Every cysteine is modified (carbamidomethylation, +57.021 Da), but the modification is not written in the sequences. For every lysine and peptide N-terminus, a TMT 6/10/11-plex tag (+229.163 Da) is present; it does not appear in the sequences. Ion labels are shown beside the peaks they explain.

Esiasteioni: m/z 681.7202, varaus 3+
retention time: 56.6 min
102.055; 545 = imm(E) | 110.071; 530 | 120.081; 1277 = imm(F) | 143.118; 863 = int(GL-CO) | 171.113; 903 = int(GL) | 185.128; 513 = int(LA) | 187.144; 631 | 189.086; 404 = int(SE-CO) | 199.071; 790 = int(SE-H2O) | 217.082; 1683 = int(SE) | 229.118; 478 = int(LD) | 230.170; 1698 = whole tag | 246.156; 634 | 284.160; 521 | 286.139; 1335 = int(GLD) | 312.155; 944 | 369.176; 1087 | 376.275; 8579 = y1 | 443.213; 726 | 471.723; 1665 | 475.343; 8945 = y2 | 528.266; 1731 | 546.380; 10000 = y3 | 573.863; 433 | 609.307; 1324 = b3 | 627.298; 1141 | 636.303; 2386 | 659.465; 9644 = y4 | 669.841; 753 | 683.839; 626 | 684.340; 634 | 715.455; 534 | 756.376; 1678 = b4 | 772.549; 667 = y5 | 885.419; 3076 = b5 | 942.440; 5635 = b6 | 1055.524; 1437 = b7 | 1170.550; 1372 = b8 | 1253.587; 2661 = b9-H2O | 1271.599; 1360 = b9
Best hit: YSEFEGLDTILAVK
Estimated confidence: 99%
PTMs: only the fixed ones
Bond coverage: 11 of 13
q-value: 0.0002
Source protein: Glycerophosphoryl diester phosphodiesterase (DQK91_15225, A0A6P1ZHH1)
Organism: Oceanidesulfovibrio marinus
Measured neutral mass: 2042.139 Da

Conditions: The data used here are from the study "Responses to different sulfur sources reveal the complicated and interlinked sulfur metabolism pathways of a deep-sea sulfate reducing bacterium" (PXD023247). This one is from Oceanidesulfovibrio marinus. Recorded for this sample: run type: fraction series; strain: CS1; material: cells. For digestion, trypsin was used. Acquisition: HCD on Q Exactive Plus.